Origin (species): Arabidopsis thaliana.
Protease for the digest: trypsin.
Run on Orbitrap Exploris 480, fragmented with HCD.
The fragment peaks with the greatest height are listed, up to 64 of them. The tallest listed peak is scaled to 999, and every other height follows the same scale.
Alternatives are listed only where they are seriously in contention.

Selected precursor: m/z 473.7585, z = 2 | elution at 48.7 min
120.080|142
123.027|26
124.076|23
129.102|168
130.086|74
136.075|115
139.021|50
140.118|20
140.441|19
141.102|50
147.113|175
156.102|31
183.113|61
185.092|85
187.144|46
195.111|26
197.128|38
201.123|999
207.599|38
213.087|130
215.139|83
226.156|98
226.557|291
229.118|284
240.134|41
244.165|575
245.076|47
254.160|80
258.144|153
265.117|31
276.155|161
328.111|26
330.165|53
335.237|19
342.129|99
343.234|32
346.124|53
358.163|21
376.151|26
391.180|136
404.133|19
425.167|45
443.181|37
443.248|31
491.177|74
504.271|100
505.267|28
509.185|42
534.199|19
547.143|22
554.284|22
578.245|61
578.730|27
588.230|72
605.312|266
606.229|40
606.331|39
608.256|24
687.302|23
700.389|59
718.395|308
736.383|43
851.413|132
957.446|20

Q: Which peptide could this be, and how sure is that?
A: DLLTLDEK
P(correct): 0.99

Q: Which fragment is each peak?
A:
129.102: y1-18
130.086: y1-17
147.113: y1
187.144: int(LT-28)
197.128: int(LT-18)
201.123: a2
215.139: int(LT)
229.118: b2
245.076: int(DE)
258.144: y2-18
276.155: y2
330.165: int(TLD)
358.163: int(LDE)
391.180: y3
443.248: b4
504.271: y4
605.312: y5
700.389: y6-18
718.395: y6

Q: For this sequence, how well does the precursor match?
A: The m/z calculates to 473.7582, so the error is +0.6 ppm.